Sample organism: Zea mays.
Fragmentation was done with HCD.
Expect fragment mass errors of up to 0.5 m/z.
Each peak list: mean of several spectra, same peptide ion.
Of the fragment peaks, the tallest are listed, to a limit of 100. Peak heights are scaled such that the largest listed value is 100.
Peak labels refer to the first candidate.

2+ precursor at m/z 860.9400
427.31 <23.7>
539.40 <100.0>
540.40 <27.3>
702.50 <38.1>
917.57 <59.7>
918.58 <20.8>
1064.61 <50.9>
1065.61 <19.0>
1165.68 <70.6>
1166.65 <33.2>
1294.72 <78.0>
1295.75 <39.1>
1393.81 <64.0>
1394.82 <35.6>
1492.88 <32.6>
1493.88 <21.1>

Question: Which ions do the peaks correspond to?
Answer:
- 427.31: b4
- 539.40: y5
- 540.40: y5 isotope
- 702.50: y6
- 917.57: y8
- 918.58: y8 isotope
- 1064.61: y9
- 1065.61: y9 isotope
- 1165.68: y10
- 1166.65: y10 isotope
- 1294.72: y11
- 1295.75: y11 isotope
- 1393.81: y12
- 1394.82: y12 isotope
- 1492.88: y13
- 1493.88: y13 isotope

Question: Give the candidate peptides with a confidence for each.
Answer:
1. PMVVETFSQYPPLGR | very high, 99%

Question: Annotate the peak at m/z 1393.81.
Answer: Assignment for m/z 1393.81: y12, i.e. the last 12 residues (VETFSQYPPLGR), charge 1+.

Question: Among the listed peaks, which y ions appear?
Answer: y5, y6, y8, y9, y10, y11, y12 and y13.

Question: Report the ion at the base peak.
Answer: mz=539.40; ion=y5; description=the last 5 residues (PPLGR), charge 1+

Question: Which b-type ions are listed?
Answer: b4.